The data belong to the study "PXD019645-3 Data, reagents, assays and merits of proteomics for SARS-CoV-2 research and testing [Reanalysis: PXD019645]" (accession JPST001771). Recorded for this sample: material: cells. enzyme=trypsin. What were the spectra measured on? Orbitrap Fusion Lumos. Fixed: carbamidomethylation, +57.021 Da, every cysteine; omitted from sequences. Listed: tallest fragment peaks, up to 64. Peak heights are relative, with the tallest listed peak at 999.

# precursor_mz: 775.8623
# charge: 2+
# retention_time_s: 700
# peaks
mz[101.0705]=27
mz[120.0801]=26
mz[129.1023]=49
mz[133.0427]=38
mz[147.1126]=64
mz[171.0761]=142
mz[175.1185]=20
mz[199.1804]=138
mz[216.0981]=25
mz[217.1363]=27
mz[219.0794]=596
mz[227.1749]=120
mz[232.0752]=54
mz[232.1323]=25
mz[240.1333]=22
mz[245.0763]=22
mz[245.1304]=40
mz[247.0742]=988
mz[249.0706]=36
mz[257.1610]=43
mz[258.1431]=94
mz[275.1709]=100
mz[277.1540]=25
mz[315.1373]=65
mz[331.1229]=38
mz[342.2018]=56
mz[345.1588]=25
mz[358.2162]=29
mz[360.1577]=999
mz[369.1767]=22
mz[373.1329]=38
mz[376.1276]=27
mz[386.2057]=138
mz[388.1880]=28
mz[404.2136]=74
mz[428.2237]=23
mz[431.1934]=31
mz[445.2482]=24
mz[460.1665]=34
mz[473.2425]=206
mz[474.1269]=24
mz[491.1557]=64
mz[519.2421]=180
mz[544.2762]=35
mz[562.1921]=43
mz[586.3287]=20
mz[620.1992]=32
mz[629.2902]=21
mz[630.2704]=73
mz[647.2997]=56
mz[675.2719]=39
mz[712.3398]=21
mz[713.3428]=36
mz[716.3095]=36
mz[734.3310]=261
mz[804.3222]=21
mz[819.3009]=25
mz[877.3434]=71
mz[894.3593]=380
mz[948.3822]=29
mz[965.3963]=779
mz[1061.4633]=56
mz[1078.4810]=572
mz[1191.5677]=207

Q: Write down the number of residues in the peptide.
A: 13 amino acid residues.

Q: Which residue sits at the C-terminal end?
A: K = lysine.

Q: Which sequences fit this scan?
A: DMLLLACSQDEQK [very strong]

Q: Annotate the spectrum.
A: 147.1126 y1 +K; 275.1709 y2 +Q; 404.2136 y3 +E; 519.2421 y4 +D; 647.2997 y5 +Q; 734.3310 y6 +S; 894.3593 y7 +C; 965.3963 y8 +A; 1078.4810 y9 +L; 1191.5677 y10 +L; 247.0742 b2 +DM; 360.1577 b3 +L; 473.2425 b4 +L; 586.3287 b5 +L; 129.1023 y1-H2O; 257.1610 y2-H2O; 258.1431 y2-NH3; 386.2057 y3-H2O; 629.2902 y5-H2O; 630.2704 y5-NH3; 1061.4633 y9-NH3; 219.0794 a2; 445.2482 a4; 199.1804 internal LL-CO; 216.0981 internal SQ; 217.1363 internal ML-CO; 227.1749 internal LL; 232.0752 internal AC; 245.0763 internal DE; 245.1304 internal ML; 331.1229 internal SQD; 345.1588 internal LAC; 358.2162 internal MLL; 373.1329 internal QDE; 376.1276 internal CSQ; 460.1665 internal SQDE; 491.1557 internal CSQD; 101.0705 imm(Q); 133.0427 imm(C(cam))

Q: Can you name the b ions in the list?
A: b2, b3, b4 and b5.

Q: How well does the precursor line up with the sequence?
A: The m/z calculates to 775.8631, so the error is -1.0 ppm.

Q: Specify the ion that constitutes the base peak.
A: The ion at m/z 360.1577 is b3, corresponding to the first 3 residues (DML), charge 1+.